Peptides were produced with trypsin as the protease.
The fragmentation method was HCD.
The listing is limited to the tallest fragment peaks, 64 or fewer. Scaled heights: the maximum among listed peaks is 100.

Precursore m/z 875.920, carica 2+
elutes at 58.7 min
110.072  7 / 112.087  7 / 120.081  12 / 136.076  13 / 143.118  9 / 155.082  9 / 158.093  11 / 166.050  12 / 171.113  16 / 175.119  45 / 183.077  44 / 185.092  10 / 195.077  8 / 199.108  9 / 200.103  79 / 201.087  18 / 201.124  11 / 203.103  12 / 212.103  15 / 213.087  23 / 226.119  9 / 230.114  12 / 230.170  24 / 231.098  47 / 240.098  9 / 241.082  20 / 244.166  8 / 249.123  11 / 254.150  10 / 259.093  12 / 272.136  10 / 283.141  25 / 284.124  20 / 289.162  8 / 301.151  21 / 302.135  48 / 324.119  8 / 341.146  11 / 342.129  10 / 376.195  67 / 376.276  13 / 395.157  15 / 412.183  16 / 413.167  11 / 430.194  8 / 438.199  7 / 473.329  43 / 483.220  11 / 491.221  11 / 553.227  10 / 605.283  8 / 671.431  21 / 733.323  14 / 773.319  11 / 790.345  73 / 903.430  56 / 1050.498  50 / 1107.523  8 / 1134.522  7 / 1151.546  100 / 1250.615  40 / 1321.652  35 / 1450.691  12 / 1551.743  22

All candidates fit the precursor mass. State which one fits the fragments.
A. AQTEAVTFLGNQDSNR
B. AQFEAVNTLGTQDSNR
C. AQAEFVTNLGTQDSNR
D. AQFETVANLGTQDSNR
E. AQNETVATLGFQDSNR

A - AQTEAVTFLGNQDSNR.

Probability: 99%
Annotated peaks: 1151.546 is y10, 200.103 is b2, 790.345 is y7, 376.195 is y3, 903.430 is y8, 1050.498 is y9, 302.135 is int. TEA, 231.098 is int. TE, 175.119 is y1, 183.077 is b2-NH3, 1250.615 is y11, 1321.652 is y12, 283.141 is b3-H2O, 213.087 is int. TE-H2O, 1551.743 is y14, 301.151 is b3, 284.124 is b3-NH3, 201.087 is int. EA, 171.113 is int. AV, 412.183 is b4-H2O, 212.103 is int. QT-H2O, 733.323 is y6, 1450.691 is y13, 230.114 is int. QT, 120.081 is immonium F, 203.103 is int. TE-CO, 773.319 is y7-NH3, 249.123 is int. TF, 491.221 is y4, 158.093 is y1-NH3, 483.220 is b5-H2O, 201.124 is int. VT, 413.167 is b4-NH3, 272.136 is y2-NH3, 143.118 is int. AV-CO, 289.162 is y2, 430.194 is b4, 112.087 is immonium R-NH3, 1134.522 is y10-NH3